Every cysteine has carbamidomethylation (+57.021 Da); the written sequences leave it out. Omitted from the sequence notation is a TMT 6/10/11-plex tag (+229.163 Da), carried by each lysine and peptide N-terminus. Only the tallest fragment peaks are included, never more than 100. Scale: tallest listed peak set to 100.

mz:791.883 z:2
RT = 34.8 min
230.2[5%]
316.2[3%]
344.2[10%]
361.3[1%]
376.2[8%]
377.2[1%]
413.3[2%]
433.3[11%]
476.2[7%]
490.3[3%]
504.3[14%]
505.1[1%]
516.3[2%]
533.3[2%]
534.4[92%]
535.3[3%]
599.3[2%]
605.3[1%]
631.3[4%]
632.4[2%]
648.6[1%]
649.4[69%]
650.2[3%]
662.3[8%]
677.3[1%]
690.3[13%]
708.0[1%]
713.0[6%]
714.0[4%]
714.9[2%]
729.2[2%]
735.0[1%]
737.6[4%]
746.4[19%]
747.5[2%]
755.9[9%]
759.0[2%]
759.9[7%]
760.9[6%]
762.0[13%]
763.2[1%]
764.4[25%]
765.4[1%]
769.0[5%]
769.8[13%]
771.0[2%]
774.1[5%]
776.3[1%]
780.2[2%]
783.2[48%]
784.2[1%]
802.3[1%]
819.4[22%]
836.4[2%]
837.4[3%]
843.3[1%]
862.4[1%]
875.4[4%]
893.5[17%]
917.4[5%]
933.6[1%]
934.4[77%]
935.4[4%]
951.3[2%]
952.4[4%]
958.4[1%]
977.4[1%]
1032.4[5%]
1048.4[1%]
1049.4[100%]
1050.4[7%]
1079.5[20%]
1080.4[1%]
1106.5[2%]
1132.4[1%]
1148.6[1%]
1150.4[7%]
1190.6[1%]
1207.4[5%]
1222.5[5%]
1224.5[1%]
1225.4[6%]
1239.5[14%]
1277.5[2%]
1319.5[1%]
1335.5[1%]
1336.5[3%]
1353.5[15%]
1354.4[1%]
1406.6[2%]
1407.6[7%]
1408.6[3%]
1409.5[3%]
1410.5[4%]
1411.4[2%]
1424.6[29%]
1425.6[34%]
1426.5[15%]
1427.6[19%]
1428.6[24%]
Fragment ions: y1 +K (376.2), y2 +G (433.3), y3 +T (534.4), y4 +D (649.4), y5 +D (764.4), y6 +E (893.5), y7 +W (1079.5), y8 +C (1239.5), b1 +N (344.2), b2 +C (504.3), b3 +W (690.3), b4 +E (819.4), b5 +D (934.4), b6 +D (1049.4), b7 +T (1150.4), b8 +G (1207.4), y3-H2O (516.3), y4-H2O (631.3), y5-H2O (746.4), y6-H2O (875.4), y8-NH3 (1222.5), b5-NH3 (917.4), b6-NH3 (1032.4), a1 (316.2), a2 (476.2), a3 (662.3), parent-H2O²⁺ (783.2), y1 13C (377.2), b2 13C (505.1), y3 13C (535.3), y5-H2O 13C (747.5), y5 13C (765.4), b5 13C (935.4), b6 13C (1050.4), y7 13C (1080.4)
Assignment: NCWEDDTGK
Confidence: firm
Lower-ranked matches: none in contention
Monoisotopic mass: 1581.7499 Da | Share of listed intensity explained: 67% | Order not fixed by the main ion series: none

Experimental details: Origin (species): Homo sapiens. Sample conditions: run type: fraction series; strain: Jurkat; material: cells; health: T-cell acute lymphoblastic leukemia cell line; time: 4 hours; tmt channels: vehicle (DMSO) x3, ALV1 1 µM, ALV2 1 µM; fraction: 6. The digestion used trypsin. These are CID spectra acquired on Orbitrap Fusion Lumos. Fragment masses are of low resolution, good to about 0.5 m/z.